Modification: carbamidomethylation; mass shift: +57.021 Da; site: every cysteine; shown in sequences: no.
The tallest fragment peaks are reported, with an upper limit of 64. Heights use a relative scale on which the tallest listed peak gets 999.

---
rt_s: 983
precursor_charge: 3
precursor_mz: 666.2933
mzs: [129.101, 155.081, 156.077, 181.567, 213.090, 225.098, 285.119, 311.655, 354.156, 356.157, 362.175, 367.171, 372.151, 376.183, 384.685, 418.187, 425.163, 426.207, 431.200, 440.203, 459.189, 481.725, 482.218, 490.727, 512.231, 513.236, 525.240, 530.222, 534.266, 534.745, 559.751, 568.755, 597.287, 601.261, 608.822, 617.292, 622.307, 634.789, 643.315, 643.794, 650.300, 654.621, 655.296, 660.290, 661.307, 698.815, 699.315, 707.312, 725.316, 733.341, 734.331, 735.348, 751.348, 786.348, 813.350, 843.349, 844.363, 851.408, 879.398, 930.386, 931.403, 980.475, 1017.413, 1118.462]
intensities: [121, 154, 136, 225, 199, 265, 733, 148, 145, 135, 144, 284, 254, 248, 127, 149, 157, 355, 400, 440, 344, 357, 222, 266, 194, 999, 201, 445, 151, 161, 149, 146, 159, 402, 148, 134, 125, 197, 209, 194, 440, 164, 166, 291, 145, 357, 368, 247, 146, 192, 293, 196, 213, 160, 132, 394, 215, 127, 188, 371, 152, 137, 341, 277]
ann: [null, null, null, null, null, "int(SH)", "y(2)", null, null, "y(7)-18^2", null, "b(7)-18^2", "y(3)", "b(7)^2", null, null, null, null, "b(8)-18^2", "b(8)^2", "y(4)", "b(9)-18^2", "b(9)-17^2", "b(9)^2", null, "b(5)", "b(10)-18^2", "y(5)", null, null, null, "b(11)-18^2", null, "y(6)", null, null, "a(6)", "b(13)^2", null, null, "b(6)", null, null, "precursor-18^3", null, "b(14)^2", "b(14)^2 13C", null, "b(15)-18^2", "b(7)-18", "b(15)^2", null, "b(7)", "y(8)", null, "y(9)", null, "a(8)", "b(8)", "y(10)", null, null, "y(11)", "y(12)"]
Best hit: [Gln->pyro-Glu]-QSGTRHTQTSSGGQAASSHE
Est. probability: 0.99
Runners-up: none close
Modifications: cyclisation to pyroglutamate on the N-terminus; Molecular formula: C77H121N29O34; Theoretical neutral mass: 1995.8631 Da; Error: -2.5 ppm; Cleavages seen: 14 of 19; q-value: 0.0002; From protein: Filaggrin (FLG, P20930); Residues whose order the peaks leave open: Q1-R5, H19-E20

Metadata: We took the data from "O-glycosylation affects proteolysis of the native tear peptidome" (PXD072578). The biological material was derived from Homo sapiens. The sample: material: tear fluid; extract: endogenous peptides (10 kDa filtrate). The experiment did not involve protease digestion of the sample. Instrument: Orbitrap Eclipse, HCD.